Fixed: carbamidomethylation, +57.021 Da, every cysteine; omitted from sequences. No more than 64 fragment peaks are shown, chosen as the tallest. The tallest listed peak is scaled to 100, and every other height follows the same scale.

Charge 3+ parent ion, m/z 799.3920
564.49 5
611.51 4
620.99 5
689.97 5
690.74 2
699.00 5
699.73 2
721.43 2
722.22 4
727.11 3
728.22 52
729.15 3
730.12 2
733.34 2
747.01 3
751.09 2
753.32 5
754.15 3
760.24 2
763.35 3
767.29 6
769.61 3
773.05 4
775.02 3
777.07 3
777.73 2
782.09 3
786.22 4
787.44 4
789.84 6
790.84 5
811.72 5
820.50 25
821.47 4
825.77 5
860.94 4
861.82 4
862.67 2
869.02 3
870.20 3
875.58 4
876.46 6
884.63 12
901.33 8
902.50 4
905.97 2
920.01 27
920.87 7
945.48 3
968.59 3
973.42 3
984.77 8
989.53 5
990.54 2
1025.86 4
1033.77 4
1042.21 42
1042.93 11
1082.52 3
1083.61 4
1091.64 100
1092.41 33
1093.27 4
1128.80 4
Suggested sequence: TIVDEAQNEGVLDEHESELIR
Confidence: confident
PTMs: none
Elemental formula: C100H162N28O40
Monoisotopic mass: 2395.1503 Da
Precursor mass error: +1.6 ppm
Bonds covered: 6 of 20
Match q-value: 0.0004
Neutral mass: 2395.154 Da
Fragment matches:
564.49 5 unknown
611.51 4 unknown
620.99 5 unknown
689.97 5 unknown
690.74 2 unknown
699.00 5 unknown
699.73 2 unknown
721.43 2 unknown
722.22 4 unknown
727.11 3 unknown
728.22 52 y19 3+
729.15 3 unknown
730.12 2 unknown
733.34 2 unknown
747.01 3 unknown
751.09 2 unknown
753.32 5 unknown
754.15 3 unknown
760.24 2 unknown
763.35 3 unknown
767.29 6 unknown
769.61 3 unknown
773.05 4 unknown
775.02 3 unknown
777.07 3 unknown
777.73 2 unknown
782.09 3 unknown
786.22 4 unknown
787.44 4 unknown
789.84 6 unknown
790.84 5 unknown
811.72 5 unknown
820.50 25 y14 2+
821.47 4 unknown
825.77 5 unknown
860.94 4 unknown
861.82 4 unknown
862.67 2 unknown
869.02 3 unknown
870.20 3 unknown
875.58 4 unknown
876.46 6 unknown
884.63 12 y15 2+
901.33 8 unknown
902.50 4 unknown
905.97 2 unknown
920.01 27 y16 2+
920.87 7 unknown
945.48 3 unknown
968.59 3 unknown
973.42 3 unknown
984.77 8 y17 2+
989.53 5 unknown
990.54 2 unknown
1025.86 4 unknown
1033.77 4 unknown
1042.21 42 y18 2+
1042.93 11 unknown
1082.52 3 unknown
1083.61 4 unknown
1091.64 100 y19 2+
1092.41 33 unknown
1093.27 4 unknown
1128.80 4 unknown

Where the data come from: organism=Eubacterium limosum. Proteome of Eubacterium limosum grown on gamma-butyrobetaine to identify enzymes for its demethylation. Four biological replicate cultures were analyzed; comparison to lactate-grown cells comes from earlier datasets. Recorded for this sample: strain: ATCC 8486; genome: CP019962.1; material: cells; treatment: gamma-butyrobetaine as growth substrate; dose: 50 mM; medium: defined anaerobic low salt medium. The digest was prepared with trypsin. The mass spectrometer used for acquisition was Orbitrap Fusion. Fragment tolerance: 0.5 m/z.